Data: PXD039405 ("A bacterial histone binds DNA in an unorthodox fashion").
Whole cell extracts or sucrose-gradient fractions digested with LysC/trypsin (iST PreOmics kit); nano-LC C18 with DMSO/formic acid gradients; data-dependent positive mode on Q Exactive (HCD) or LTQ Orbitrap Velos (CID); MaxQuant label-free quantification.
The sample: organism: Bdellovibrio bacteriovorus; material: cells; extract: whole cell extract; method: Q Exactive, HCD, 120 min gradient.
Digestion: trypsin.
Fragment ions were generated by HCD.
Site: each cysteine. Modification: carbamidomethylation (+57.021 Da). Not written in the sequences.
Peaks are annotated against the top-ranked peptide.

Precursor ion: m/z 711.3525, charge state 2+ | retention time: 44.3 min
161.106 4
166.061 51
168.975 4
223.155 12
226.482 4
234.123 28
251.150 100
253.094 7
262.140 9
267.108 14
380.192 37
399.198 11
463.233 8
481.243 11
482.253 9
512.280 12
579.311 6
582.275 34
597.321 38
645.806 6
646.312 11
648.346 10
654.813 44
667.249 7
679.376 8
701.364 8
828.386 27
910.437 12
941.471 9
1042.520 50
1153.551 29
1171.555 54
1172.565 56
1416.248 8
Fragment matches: 262.140 (y2+); 399.198 (y3+); 512.280 (y4+); 828.386 (y7+); 941.471 (y8+); 1042.520 (y9+); 1171.555 (y10+); 654.813 (y11++); 251.150 (b2+); 380.192 (b3+); 481.243 (b4+); 910.437 (b8+); 1153.551 (y10-H2O+); 645.806 (y11-H2O++); 646.312 (y11-NH3++); 463.233 (b4-H2O+); 223.155 (a2+); 253.094 (HD internal); 267.108 (HE internal); 1172.565 (y10+ iso1)
Rank 1: IHETLSNDLHDK
How sure: 99%
Other contenders: none in contention
Formula: C60H96N18O22
Error: -3.0 ppm
Bond coverage: 8 of 11
Species: Bdellovibrio bacteriovorus
Precursor neutral mass: 1420.690 Da
Residues the ladder does not order: S6-D8, D11-K12